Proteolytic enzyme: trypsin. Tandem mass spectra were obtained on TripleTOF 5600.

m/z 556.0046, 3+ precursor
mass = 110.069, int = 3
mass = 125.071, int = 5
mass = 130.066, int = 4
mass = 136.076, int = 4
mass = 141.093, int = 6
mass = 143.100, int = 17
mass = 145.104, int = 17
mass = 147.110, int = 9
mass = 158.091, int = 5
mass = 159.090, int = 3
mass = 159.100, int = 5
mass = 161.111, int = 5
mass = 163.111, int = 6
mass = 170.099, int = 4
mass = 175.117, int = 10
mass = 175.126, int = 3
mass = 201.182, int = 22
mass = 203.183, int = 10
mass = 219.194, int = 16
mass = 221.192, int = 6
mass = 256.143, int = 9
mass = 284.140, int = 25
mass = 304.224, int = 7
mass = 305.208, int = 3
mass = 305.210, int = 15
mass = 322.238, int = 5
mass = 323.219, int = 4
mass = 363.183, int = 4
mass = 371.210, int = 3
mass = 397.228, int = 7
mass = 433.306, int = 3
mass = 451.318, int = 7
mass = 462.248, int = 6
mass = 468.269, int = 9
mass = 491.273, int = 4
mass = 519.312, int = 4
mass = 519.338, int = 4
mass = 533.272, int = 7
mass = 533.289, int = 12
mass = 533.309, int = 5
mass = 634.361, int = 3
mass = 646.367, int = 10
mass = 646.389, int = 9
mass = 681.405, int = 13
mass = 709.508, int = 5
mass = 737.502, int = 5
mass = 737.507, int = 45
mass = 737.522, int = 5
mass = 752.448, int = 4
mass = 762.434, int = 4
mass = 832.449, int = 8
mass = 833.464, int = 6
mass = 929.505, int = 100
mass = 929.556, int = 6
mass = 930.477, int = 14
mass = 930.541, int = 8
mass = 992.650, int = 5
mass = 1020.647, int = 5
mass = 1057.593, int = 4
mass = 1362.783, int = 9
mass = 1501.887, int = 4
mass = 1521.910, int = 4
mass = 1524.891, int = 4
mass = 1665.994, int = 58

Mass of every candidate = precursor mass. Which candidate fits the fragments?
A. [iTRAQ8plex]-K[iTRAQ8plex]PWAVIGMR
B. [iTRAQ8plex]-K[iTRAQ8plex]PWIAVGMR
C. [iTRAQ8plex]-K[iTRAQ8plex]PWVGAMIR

B, peptide [iTRAQ8plex]-K[iTRAQ8plex]PWIAVGMR. Tally of matched b and y ions: 7 for A, 9 for B and 6 for C.

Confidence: high, 99%
Ion assignments: y1-NH3 = 158.091; immonium W = 159.090; y1 = 175.117; whole tag = 305.210; y3 = 363.183; internal WIA = 371.210; y4 = 462.248; y5 = 533.289; y6 = 646.367; a1 = 709.508; b1 = 737.507; y7 = 832.449; y8 = 929.505; a3 = 992.650; b3 = 1020.647